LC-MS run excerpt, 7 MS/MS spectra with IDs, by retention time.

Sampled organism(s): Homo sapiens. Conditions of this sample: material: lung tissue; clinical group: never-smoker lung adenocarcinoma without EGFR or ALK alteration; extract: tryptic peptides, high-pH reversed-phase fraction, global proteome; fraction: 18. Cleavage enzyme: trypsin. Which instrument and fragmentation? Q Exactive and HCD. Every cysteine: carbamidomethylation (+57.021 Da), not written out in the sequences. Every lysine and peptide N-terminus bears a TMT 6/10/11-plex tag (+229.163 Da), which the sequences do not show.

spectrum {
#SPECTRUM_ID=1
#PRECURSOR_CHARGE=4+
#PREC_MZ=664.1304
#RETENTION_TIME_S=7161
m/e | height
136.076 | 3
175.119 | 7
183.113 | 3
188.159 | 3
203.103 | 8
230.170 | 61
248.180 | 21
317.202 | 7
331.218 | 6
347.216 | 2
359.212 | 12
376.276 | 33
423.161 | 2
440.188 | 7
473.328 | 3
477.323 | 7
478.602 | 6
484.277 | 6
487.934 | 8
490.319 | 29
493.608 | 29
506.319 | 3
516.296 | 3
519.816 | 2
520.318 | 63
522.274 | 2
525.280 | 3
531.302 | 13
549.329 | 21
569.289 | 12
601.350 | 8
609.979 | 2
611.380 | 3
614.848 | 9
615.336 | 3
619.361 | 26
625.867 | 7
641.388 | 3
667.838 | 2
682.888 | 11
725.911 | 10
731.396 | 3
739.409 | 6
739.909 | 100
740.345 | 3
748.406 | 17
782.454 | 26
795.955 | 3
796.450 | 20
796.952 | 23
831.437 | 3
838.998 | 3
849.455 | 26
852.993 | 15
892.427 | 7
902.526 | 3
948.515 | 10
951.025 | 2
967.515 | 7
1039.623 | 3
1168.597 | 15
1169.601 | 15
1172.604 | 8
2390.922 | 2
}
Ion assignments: 376.276 [y1]; 490.319 [y2]; 619.361 [y3]; 748.406 [y4]; 849.455 [y5]; 948.515 [y6]; 531.302 [y7²⁺]; 317.202 [b1]; 569.289 [b3]; 1039.623 [b5]; 520.318 [b5²⁺]; 347.216 [b5³⁺]; 625.867 [b7²⁺]; 682.888 [b9²⁺]; 739.909 [b10²⁺]; 493.608 [b10³⁺]; 796.450 [b11²⁺]; 852.993 [b12²⁺]; 902.526 [b13²⁺]; 601.350 [y3-H2O]; 831.437 [y5-H2O]; 731.396 [b10-NH3²⁺]; 440.188 [int PNGGN]; 230.170 [cleaved tag]; 796.952 [b11²⁺+i]
Ranking: {"SHDLKPNGGNILVTEENK selected as M+1": 0.99}
Calculated monoisotopic mass: 2651.4851 Da | From protein: E3 ubiquitin-protein ligase Itchy homolog (ITCH, Q96J02) | Species: Homo sapiens

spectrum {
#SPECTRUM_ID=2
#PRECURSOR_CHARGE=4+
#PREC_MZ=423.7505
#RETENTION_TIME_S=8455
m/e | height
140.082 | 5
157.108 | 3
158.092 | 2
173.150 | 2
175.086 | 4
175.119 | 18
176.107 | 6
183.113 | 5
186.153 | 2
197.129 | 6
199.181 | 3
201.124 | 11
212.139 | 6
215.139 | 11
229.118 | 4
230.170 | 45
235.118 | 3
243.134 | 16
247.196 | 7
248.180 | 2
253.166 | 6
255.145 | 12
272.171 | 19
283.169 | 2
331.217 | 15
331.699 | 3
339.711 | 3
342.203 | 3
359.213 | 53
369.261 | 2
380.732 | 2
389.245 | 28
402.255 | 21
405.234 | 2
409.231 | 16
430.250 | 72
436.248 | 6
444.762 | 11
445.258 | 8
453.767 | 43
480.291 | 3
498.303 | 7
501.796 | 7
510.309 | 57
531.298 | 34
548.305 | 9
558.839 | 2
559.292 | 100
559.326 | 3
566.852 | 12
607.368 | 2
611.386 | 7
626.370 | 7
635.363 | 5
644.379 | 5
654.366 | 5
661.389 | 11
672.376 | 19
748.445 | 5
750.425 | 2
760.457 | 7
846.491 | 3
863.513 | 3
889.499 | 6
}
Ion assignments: 175.119 [y1]; 272.171 [y2]; 409.231 [y3]; 283.169 [y4²⁺]; 339.711 [y5²⁺]; 389.245 [y6²⁺]; 453.767 [y7²⁺]; 510.309 [y8²⁺]; 566.852 [y9²⁺]; 359.213 [b1]; 430.250 [b2]; 559.292 [b3]; 672.376 [b4]; 157.108 [y1-H2O]; 158.092 [y1-NH3]; 255.145 [y2-NH3]; 548.305 [y4-NH3]; 661.389 [y5-NH3]; 760.457 [y6-NH3]; 380.732 [y6-NH3²⁺]; 889.499 [y7-NH3]; 444.762 [y7-H2O²⁺]; 445.258 [y7-NH3²⁺]; 501.796 [y8-NH3²⁺]; 654.366 [b4-H2O]; 750.425 [b11-NH3²⁺]; 331.217 [a1]; 402.255 [a2]; 531.298 [a3]; 644.379 [a4]; 201.124 [int EV-CO]; 215.139 [int EI-CO]; 229.118 [int EV]; 235.118 [int HP]; 243.134 [int EI]; 342.203 [int LEV]; 369.261 [int VLR]; 498.303 [int EVLR]; 230.170 [cleaved tag]
Ranking: {"EAEILEVLRHPR selected as M+1": 0.99}
Calculated monoisotopic mass: 1689.9729 Da | From protein: Oxygen-dependent coproporphyrinogen-III oxidase, mitochondrial (CPOX, P36551) | Species: Homo sapiens

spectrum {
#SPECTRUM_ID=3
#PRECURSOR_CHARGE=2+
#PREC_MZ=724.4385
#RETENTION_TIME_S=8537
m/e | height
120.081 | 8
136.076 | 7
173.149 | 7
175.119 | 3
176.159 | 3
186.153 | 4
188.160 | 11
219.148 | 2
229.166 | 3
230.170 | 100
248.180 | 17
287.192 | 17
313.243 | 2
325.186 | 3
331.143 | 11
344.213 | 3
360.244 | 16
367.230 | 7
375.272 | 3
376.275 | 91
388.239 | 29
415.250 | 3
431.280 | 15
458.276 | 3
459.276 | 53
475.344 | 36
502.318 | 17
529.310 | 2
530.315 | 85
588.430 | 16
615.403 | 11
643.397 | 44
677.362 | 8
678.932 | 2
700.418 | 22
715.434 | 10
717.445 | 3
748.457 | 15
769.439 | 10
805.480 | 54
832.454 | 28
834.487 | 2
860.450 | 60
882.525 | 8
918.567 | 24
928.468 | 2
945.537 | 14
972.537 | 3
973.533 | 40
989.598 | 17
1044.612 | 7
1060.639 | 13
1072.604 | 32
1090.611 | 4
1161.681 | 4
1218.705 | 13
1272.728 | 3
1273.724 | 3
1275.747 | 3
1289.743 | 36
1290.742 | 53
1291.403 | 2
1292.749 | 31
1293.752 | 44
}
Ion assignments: 376.275 [y1]; 475.344 [y2]; 588.430 [y3]; 748.457 [y4]; 805.480 [y5]; 918.567 [y6]; 989.598 [y7]; 1060.639 [y8]; 1161.681 [y9]; 287.192 [b1]; 388.239 [b2]; 459.276 [b3]; 530.315 [b4]; 643.397 [b5]; 700.418 [b6]; 860.450 [b7]; 973.533 [b8]; 1072.604 [b9]; 360.244 [a2]; 431.280 [a3]; 502.318 [a4]; 615.403 [a5]; 832.454 [a7]; 945.537 [a8]; 1044.612 [a9]; 715.434 [p-H2O²⁺]; 331.143 [int LGC]; 230.170 [cleaved tag]
Ranking: {"GTAALGCLVK": 0.99}
Calculated monoisotopic mass: 1446.8634 Da

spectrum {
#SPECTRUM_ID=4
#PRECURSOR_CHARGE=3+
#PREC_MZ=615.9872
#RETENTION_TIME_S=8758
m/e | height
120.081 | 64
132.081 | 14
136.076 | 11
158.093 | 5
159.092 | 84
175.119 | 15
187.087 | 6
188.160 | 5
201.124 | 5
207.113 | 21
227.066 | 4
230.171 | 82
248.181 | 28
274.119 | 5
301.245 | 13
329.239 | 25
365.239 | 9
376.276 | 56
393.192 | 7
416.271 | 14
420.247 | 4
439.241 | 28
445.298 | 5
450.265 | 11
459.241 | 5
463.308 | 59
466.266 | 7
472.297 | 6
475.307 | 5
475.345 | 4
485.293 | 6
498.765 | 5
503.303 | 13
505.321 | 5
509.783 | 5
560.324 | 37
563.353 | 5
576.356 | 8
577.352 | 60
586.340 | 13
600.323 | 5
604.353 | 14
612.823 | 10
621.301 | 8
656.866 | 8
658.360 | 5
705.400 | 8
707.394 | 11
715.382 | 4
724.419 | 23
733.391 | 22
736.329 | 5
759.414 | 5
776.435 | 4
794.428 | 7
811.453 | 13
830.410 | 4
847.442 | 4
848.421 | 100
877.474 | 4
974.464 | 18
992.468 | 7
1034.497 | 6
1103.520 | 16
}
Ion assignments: 376.276 [y1]; 463.308 [y2]; 577.352 [y3]; 724.419 [y4]; 811.453 [y5]; 621.301 [y8²⁺]; 329.239 [b1]; 416.271 [b2]; 503.303 [b3]; 604.353 [b4]; 733.391 [b5]; 848.421 [b6]; 1034.497 [b7]; 445.298 [y2-H2O]; 560.324 [y3-NH3]; 707.394 [y4-NH3]; 794.428 [y5-NH3]; 485.293 [b3-H2O]; 586.340 [b4-H2O]; 715.382 [b5-H2O]; 830.410 [b6-H2O]; 1103.520 [b8-H2O]; 301.245 [a1]; 475.307 [a3]; 576.356 [a4]; 705.400 [a5]; 274.119 [int WS]; 120.081 [Imm-F]; 159.092 [Imm-W]; 230.171 [cleaved tag]
Ranking: {"VSSTEDWSFNSK selected as M+1": 0.99}
Calculated monoisotopic mass: 1843.9358 Da | From protein: Beta-mannosidase (MANBA, O00462) | Species: Homo sapiens

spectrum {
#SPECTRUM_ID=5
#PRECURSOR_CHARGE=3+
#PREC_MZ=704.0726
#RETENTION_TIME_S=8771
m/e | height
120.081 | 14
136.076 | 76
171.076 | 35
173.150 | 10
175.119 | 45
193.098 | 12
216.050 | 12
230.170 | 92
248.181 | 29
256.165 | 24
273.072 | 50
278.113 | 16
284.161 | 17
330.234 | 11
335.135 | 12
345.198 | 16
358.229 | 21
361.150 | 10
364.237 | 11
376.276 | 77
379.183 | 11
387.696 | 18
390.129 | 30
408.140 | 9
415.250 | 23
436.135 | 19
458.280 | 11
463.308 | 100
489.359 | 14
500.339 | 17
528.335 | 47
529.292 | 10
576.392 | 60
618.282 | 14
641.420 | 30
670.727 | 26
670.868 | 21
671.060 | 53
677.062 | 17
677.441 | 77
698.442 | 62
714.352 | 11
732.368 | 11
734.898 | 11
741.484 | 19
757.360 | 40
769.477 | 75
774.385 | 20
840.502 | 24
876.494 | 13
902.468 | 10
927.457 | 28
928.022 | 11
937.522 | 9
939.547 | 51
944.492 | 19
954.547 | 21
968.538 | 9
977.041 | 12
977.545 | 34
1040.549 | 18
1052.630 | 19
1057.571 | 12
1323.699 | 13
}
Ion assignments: 175.119 [y1]; 734.898 [y12²⁺]; 876.494 [y15²⁺]; 358.229 [b1]; 641.420 [b4]; 698.442 [b5]; 330.234 [a1]; 230.170 [cleaved tag]
Ranking: {"QILGGMDLLLVHRQMR selected as M+1": 0.85, "other": 0.15}
Calculated monoisotopic mass: 2108.1914 Da | From protein: Exonuclease mut-7 homolog (EXD3, Q8N9H8) | Species: Homo sapiens

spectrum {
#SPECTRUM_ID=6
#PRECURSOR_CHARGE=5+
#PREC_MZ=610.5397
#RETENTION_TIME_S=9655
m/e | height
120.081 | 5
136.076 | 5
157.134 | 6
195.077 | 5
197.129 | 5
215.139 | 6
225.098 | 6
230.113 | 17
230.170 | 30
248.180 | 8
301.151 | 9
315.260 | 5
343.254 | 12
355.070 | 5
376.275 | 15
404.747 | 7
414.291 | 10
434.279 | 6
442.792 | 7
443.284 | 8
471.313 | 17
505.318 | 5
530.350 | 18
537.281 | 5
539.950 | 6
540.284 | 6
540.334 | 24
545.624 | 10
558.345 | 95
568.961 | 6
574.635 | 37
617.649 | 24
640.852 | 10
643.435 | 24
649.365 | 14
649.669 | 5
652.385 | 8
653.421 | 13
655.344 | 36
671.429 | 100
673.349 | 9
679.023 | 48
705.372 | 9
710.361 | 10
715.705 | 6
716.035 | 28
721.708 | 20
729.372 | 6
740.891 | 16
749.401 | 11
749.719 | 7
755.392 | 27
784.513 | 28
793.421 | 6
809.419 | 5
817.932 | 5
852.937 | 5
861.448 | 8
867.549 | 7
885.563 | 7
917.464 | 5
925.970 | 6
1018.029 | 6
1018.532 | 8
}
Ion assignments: 376.275 [y1]; 505.318 [y2]; 652.385 [y3]; 404.747 [y4²⁺]; 649.365 [y8²⁺]; 749.401 [y10²⁺]; 817.932 [y11²⁺]; 545.624 [y11³⁺]; 861.448 [y12²⁺]; 574.635 [y12³⁺]; 925.970 [y13²⁺]; 617.649 [y13³⁺]; 655.344 [y14³⁺]; 1018.029 [y15²⁺]; 679.023 [y15³⁺]; 721.708 [y16³⁺]; 755.392 [y17³⁺]; 343.254 [b1]; 414.291 [b2]; 471.313 [b3]; 558.345 [b4]; 671.429 [b5]; 784.513 [b6]; 885.563 [b7]; 640.852 [y8-NH3²⁺]; 705.372 [y9-NH3²⁺]; 740.891 [y10-NH3²⁺]; 809.419 [y11-NH3²⁺]; 852.937 [y12-NH3²⁺]; 917.464 [y13-NH3²⁺]; 540.334 [b4-H2O]; 653.421 [b5-H2O]; 867.549 [b7-H2O]; 315.260 [a1]; 530.350 [a4]; 643.435 [a5]; 197.129 [int LT-H2O]; 215.139 [int LT]; 225.098 [int SH]; 230.113 [int TQ]; 301.151 [int TQA]; 120.081 [Imm-F]; 230.170 [cleaved tag]; 1018.532 [y15²⁺+i]
Ranking: {"LAGSLLTQALESHAEGFRERFEK selected as M+1": 0.99}
Calculated monoisotopic mass: 3046.6606 Da | From protein: Mannosyl-oligosaccharide glucosidase (MOGS, Q13724) | Species: Homo sapiens

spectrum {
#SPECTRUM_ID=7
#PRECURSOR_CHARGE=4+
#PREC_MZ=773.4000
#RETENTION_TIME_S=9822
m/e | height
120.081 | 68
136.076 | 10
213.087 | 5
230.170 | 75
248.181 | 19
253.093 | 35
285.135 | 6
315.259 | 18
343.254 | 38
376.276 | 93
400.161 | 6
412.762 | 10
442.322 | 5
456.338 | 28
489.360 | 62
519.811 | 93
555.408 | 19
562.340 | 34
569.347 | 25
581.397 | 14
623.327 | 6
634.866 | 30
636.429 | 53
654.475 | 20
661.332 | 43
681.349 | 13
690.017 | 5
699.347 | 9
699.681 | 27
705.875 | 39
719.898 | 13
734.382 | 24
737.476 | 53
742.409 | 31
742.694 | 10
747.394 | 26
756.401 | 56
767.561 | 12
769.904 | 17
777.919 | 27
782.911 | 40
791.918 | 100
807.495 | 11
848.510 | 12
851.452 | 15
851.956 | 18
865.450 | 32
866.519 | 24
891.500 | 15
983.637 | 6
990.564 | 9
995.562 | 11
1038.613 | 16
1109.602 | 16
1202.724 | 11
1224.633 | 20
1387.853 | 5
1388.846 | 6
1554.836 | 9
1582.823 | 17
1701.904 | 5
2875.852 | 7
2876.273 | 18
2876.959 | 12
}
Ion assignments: 376.276 [y1]; 489.360 [y2]; 636.429 [y3]; 737.476 [y4]; 866.519 [y5]; 995.562 [y6]; 1109.602 [y7]; 1224.633 [y8]; 681.349 [y9²⁺]; 343.254 [b1]; 442.322 [b2]; 412.762 [b5²⁺]; 1038.613 [b7]; 519.811 [b7²⁺]; 569.347 [b8²⁺]; 634.866 [b9²⁺]; 756.401 [b11²⁺]; 1582.823 [b12]; 791.918 [b12²⁺]; 865.450 [b13²⁺]; 661.332 [b15³⁺]; 699.347 [b16³⁺]; 848.510 [y5-H2O]; 581.397 [b3-NH3]; 807.495 [b5-NH3]; 705.875 [b10-H2O²⁺]; 747.394 [b11-H2O²⁺]; 782.911 [b12-H2O²⁺]; 315.259 [a1]; 1554.836 [a12]; 253.093 [int HD]; 285.135 [int FH]; 400.161 [int FHD]; 120.081 [Imm-F]; 230.170 [cleaved tag]
Ranking: {"LVRPEVDVMCT[-18.0106]AFHDNEETFLK": 0.90}
Calculated monoisotopic mass: 3089.5720 Da | From protein: Albumin (ALB, P02768) | Species: Homo sapiens